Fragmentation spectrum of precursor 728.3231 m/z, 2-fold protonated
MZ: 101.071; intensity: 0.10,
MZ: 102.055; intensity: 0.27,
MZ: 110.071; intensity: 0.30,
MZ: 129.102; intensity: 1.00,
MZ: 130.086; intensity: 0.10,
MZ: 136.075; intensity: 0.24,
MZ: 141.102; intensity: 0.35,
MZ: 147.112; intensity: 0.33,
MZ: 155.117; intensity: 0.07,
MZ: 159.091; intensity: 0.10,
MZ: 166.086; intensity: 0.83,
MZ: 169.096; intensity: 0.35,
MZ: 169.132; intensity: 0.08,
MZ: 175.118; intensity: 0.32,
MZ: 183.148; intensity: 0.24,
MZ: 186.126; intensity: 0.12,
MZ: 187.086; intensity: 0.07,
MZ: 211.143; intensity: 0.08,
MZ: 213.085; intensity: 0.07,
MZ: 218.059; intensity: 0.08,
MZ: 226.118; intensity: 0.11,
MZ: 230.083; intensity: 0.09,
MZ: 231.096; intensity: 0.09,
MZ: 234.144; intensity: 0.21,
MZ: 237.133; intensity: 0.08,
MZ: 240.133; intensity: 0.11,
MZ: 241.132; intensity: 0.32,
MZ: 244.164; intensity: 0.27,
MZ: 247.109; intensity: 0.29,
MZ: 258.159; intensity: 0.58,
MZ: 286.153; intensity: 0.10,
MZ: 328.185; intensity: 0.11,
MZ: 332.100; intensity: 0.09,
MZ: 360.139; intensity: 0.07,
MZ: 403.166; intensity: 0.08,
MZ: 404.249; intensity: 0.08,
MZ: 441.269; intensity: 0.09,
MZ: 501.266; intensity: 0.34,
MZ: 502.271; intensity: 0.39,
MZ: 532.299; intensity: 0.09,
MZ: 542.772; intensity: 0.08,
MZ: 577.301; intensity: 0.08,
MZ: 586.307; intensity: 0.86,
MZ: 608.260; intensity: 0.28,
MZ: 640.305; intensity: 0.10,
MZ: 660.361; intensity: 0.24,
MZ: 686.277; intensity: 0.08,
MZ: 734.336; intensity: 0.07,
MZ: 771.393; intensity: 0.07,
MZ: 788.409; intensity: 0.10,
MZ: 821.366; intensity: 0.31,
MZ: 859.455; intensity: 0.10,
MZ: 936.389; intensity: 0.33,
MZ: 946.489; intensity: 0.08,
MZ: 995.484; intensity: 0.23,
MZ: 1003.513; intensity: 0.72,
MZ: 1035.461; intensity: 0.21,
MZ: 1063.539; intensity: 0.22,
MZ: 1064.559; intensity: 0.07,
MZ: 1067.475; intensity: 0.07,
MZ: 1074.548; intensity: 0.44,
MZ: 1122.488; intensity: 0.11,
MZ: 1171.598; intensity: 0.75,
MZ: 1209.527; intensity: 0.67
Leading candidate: VM[Oxidation]SSVDNVC[Carbamidomethyl]C[Carbamidomethyl]IR (confidence 99%)
Mods: oxidation on M2, carbamidomethylation on C9 and carbamidomethylation on C10
Calculated mass: 1454.6316 Da
Matched intensity: 17%
Backbone bonds with an ion: 7 of 11
Source protein: Receptor protein-tyrosine kinase (MEDL_55070, A0A8S3UNZ7)
Position in protein: 895-906
Precursor neutral mass: 1454.632 Da
Order not fixed by the main ion series: V1-M2, N7-V8, C9-I11
Annotation:
MZ: 101.071; intensity: 0.10; id: n/a,
MZ: 102.055; intensity: 0.27; id: n/a,
MZ: 110.071; intensity: 0.30; id: n/a,
MZ: 129.102; intensity: 1.00; id: n/a,
MZ: 130.086; intensity: 0.10; id: n/a,
MZ: 136.075; intensity: 0.24; id: n/a,
MZ: 141.102; intensity: 0.35; id: n/a,
MZ: 147.112; intensity: 0.33; id: n/a,
MZ: 155.117; intensity: 0.07; id: n/a,
MZ: 159.091; intensity: 0.10; id: n/a,
MZ: 166.086; intensity: 0.83; id: n/a,
MZ: 169.096; intensity: 0.35; id: n/a,
MZ: 169.132; intensity: 0.08; id: n/a,
MZ: 175.118; intensity: 0.32; id: y1+,
MZ: 183.148; intensity: 0.24; id: n/a,
MZ: 186.126; intensity: 0.12; id: n/a,
MZ: 187.086; intensity: 0.07; id: n/a,
MZ: 211.143; intensity: 0.08; id: n/a,
MZ: 213.085; intensity: 0.07; id: n/a,
MZ: 218.059; intensity: 0.08; id: n/a,
MZ: 226.118; intensity: 0.11; id: n/a,
MZ: 230.083; intensity: 0.09; id: n/a,
MZ: 231.096; intensity: 0.09; id: n/a,
MZ: 234.144; intensity: 0.21; id: n/a,
MZ: 237.133; intensity: 0.08; id: n/a,
MZ: 240.133; intensity: 0.11; id: n/a,
MZ: 241.132; intensity: 0.32; id: n/a,
MZ: 244.164; intensity: 0.27; id: n/a,
MZ: 247.109; intensity: 0.29; id: b2+,
MZ: 258.159; intensity: 0.58; id: n/a,
MZ: 286.153; intensity: 0.10; id: n/a,
MZ: 328.185; intensity: 0.11; id: n/a,
MZ: 332.100; intensity: 0.09; id: n/a,
MZ: 360.139; intensity: 0.07; id: n/a,
MZ: 403.166; intensity: 0.08; id: b4-H2O+,
MZ: 404.249; intensity: 0.08; id: n/a,
MZ: 441.269; intensity: 0.09; id: n/a,
MZ: 501.266; intensity: 0.34; id: n/a,
MZ: 502.271; intensity: 0.39; id: n/a,
MZ: 532.299; intensity: 0.09; id: n/a,
MZ: 542.772; intensity: 0.08; id: n/a,
MZ: 577.301; intensity: 0.08; id: n/a,
MZ: 586.307; intensity: 0.86; id: n/a,
MZ: 608.260; intensity: 0.28; id: y4+,
MZ: 640.305; intensity: 0.10; id: n/a,
MZ: 660.361; intensity: 0.24; id: n/a,
MZ: 686.277; intensity: 0.08; id: n/a,
MZ: 734.336; intensity: 0.07; id: n/a,
MZ: 771.393; intensity: 0.07; id: n/a,
MZ: 788.409; intensity: 0.10; id: n/a,
MZ: 821.366; intensity: 0.31; id: y6+,
MZ: 859.455; intensity: 0.10; id: n/a,
MZ: 936.389; intensity: 0.33; id: y7+,
MZ: 946.489; intensity: 0.08; id: n/a,
MZ: 995.484; intensity: 0.23; id: n/a,
MZ: 1003.513; intensity: 0.72; id: n/a,
MZ: 1035.461; intensity: 0.21; id: y8+,
MZ: 1063.539; intensity: 0.22; id: n/a,
MZ: 1064.559; intensity: 0.07; id: n/a,
MZ: 1067.475; intensity: 0.07; id: n/a,
MZ: 1074.548; intensity: 0.44; id: n/a,
MZ: 1122.488; intensity: 0.11; id: y9+,
MZ: 1171.598; intensity: 0.75; id: n/a,
MZ: 1209.527; intensity: 0.67; id: y10+

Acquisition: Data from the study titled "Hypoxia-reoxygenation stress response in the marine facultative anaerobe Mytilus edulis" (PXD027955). Sample source (organism): Mytilus edulis. The sample: material: digestive gland mitochondria; extract: phosphoprotein enrichment; treatment: hypoxia-reoxygenation (10 min anoxia, 15 min reoxygenation). Proteolysis: trypsin. Data were collected on Q Exactive.